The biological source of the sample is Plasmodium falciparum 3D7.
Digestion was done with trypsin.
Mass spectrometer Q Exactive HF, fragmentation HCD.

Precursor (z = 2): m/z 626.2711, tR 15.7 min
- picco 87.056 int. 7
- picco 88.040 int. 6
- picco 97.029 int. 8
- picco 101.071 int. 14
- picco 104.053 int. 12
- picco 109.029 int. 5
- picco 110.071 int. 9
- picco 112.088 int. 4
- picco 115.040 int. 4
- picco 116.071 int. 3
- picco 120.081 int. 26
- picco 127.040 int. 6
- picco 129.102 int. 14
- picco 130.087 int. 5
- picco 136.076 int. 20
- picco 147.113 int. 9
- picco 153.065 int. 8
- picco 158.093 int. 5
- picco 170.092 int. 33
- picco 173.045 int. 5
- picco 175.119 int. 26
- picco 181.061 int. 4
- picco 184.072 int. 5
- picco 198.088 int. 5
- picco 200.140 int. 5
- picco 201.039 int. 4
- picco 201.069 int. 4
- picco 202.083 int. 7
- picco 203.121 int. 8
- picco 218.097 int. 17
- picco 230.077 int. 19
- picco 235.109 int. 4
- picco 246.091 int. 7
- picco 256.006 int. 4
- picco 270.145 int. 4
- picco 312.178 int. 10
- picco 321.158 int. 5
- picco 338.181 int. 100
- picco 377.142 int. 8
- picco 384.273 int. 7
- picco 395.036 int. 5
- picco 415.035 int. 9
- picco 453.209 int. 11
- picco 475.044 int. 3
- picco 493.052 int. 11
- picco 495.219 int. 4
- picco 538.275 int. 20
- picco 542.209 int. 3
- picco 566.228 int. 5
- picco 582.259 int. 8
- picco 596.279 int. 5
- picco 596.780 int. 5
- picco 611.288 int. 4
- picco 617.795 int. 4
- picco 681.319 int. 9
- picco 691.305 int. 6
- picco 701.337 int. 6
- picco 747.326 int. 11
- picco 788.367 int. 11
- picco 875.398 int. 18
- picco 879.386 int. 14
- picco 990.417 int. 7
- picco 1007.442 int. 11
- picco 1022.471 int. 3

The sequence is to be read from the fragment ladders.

A precursor at m/z 626.2711 with charge 2+ means a neutral mass of 1250.528 Da.

y series | from C-terminus | start H2O + H+ (19.018):
y1 175.119: +156.101 = R
y2 312.178: +137.059 = H
y4 538.275: +226.097 = perhaps E + P (order unknown)
y5 701.337: +163.062 = Y
y6 788.367: +87.030 = S
y7 875.398: +87.031 = S
y8 1022.471: +147.073 = F
Between the last y ion and the whole peptide (MH+): 229.06 = perhaps D + N (order unknown)

The b series goes from the N-terminus, and its starting value is a proton (1.007):
b2 230.077: +229.070 = perhaps D + N (order unknown)
b3 377.142: +147.065 = F

That gives <229.070>FSSY<226.097>HR; these steps do not settle the rest.

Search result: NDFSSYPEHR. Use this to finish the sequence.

Gap 229.070 -> ND (229.070)
Gap 226.097 -> PE (226.095)
The whole peptide comes to 1250.532 Da, against 1250.528 measured.

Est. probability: 99%
Fragment annotation:
| m/z | ion |
|---|---|
| 87.056 | a1 |
| 88.040 | imm D |
| 110.071 | imm H |
| 112.088 | imm R-NH3 |
| 120.081 | imm F |
| 136.076 | imm Y |
| 158.093 | y1-NH3 |
| 175.119 | y1 |
| 202.083 | a2 |
| 230.077 | b2 |
| 312.178 | y2 |
| 377.142 | b3 |
| 538.275 | y4 |
| 701.337 | y5 |
| 788.367 | y6 |
| 875.398 | y7 |
| 1022.471 | y8 |